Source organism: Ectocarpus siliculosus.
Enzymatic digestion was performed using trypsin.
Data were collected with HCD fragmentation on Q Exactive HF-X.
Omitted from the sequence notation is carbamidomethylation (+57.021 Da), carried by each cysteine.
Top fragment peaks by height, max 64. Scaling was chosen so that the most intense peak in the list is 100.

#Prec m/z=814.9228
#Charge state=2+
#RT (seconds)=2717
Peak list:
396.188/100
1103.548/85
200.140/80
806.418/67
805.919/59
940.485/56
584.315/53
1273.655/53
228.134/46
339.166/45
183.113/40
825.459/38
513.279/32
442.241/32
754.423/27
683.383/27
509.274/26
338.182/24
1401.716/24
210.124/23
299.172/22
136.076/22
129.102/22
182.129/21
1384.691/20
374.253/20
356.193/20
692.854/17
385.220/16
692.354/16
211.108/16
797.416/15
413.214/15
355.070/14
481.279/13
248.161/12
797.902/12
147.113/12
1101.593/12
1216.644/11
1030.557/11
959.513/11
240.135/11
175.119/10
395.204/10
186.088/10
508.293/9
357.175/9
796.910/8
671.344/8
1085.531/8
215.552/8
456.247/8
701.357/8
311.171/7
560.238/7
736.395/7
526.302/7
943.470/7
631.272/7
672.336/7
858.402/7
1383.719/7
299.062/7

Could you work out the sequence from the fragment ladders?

A precursor at m/z 814.9228 with charge 2+ means a neutral mass of 1627.831 Da.

y ladder as read from the C-terminus, with water plus a proton (19.018) as the base:
y1 147.113: +128.095 = K
y2 248.161: +101.048 = T
y3 385.220: +137.059 = H
y4 442.241: +57.021 = G
y5 513.279: +71.038 = A
y6 584.315: +71.036 = A
y7 683.383: +99.068 = V
y8 754.423: +71.040 = A
y9 825.459: +71.036 = A
y10 940.485: +115.026 = D
y11 1103.548: +163.063 = Y
y12 1216.644: +113.096 = L/I
y13 1273.655: +57.011 = G
y14 1401.716: +128.061 = Q
What remains between the final y ion and the whole peptide (MH+)? 227.12 = a gap that may be A + R, or L/I + N, or Q + V (this step gives no order)

b series read N-terminus first; origin at a proton (1.007):
b2 228.134: +227.127 = a gap that may be A + R, or L/I + N, or Q + V (this step gives no order)
b3 356.193: +128.059 = Q
b4 413.214: +57.021 = G
b5 526.302: +113.088 = L/I

Combined: (227.127 Da)QGLYDAAVAAGHTK. These steps give only the mass of each gap. L stands for leucine or isoleucine, which have the same mass.

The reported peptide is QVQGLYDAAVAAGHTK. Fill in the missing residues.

- QV: calculated 227.127, observed 227.127
Calculated mass 1627.832 Da; observed 1627.831 Da.

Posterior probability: 0.99
Identified fragments:
ion	m/z
y1-H2O	129.102
imm Y	136.076
y1	147.113
QG internal	186.088
a2	200.140
b2-H2O	210.124
b2-NH3	211.108
b2	228.134
y2	248.161
QGL internal	299.172
b3-H2O	338.182
b3-NH3	339.166
b3	356.193
DAAV internal	357.175
y3	385.220
b4-H2O	395.204
b4-NH3	396.188
b4	413.214
y4	442.241
b5-H2O	508.293
b5-NH3	509.274
y5	513.279
b5	526.302
y6	584.315
b6-NH3	672.336
y7	683.383
y14-H2O²⁺	692.354
y14-NH3²⁺	692.854
y14²⁺	701.357
y8	754.423
prec-H2O²⁺	805.919
prec-NH3²⁺	806.418
y9	825.459
b8-NH3	858.402
y10	940.485
y11-H2O	1085.531
y11	1103.548
y12	1216.644
y13	1273.655
y14-NH3	1384.691
y14	1401.716